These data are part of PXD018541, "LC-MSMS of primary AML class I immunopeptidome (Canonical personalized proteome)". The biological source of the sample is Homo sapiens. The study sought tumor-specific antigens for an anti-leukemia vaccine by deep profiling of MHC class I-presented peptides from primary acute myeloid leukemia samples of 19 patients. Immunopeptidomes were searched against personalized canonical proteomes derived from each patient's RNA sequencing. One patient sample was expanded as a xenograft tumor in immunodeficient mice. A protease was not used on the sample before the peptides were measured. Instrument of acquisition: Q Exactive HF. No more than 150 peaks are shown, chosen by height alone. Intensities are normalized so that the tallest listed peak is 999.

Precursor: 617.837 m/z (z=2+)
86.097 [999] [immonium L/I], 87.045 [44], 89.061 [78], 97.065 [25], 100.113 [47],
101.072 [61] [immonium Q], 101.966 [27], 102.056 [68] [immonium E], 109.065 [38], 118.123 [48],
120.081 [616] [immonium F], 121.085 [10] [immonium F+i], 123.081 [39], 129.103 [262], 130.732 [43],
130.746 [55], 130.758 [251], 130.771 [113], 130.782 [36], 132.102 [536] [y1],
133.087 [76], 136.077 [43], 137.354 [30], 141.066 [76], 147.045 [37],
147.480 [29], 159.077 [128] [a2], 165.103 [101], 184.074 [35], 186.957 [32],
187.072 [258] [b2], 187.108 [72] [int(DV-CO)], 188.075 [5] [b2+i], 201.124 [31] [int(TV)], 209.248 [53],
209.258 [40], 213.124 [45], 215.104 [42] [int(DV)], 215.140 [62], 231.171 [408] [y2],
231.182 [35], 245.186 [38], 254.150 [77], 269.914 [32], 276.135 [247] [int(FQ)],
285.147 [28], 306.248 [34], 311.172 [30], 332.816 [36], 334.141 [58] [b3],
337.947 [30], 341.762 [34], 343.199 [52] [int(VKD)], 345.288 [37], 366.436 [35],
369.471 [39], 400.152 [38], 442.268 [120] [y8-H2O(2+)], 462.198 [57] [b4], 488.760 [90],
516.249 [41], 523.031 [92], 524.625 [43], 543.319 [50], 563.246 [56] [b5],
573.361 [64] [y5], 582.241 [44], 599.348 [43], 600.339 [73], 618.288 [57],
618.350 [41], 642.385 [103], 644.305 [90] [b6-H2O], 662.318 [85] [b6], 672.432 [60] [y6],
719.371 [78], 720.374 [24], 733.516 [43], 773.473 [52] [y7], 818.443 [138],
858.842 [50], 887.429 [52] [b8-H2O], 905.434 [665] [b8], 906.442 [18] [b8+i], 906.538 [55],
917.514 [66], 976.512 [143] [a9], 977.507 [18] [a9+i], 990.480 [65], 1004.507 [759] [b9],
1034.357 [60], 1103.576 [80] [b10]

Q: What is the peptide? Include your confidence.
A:
1) GEFQTVKDVVL: confident

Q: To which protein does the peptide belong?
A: Terminal nucleotidyltransferase 5A (TENT5A, Q96IP4), residues 152 to 162.

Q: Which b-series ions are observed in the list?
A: b2, b3, b4, b5, b6, b8, b9 and b10.

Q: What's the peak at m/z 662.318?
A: m/z 662.318 is b6: the first 6 residues (GEFQTV), charge 1+.